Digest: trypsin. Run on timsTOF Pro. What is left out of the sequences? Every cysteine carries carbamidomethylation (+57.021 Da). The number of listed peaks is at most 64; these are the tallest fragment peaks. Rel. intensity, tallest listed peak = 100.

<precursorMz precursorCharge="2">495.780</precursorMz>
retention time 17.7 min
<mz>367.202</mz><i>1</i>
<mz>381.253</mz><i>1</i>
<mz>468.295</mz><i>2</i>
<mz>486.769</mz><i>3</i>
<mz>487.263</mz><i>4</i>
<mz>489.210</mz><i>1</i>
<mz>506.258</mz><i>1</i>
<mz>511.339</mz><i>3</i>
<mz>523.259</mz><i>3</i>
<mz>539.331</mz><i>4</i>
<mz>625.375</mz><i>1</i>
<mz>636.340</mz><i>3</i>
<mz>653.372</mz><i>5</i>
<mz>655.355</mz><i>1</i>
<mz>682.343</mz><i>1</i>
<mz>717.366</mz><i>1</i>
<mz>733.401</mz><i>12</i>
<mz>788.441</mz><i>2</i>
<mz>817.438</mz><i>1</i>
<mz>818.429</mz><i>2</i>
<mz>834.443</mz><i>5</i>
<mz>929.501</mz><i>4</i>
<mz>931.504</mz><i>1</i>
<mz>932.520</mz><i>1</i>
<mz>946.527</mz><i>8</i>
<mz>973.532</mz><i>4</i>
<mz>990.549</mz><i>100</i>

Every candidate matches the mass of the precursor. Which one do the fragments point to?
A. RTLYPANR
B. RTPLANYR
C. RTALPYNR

Choice B, RTPLANYR. The number of matched b and y ions is 3 for A, 8 for B and 4 for C.

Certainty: 0.99
Ion assignments: 523.259 (y4+), 636.340 (y5+), 733.401 (y6+), 367.202 (y6++), 834.443 (y7+), 468.295 (b4+), 539.331 (b5+), 653.372 (b6+), 625.375 (a6+), 486.769 (prec-H2O++), 487.263 (prec-NH3++), 990.549 (prec+)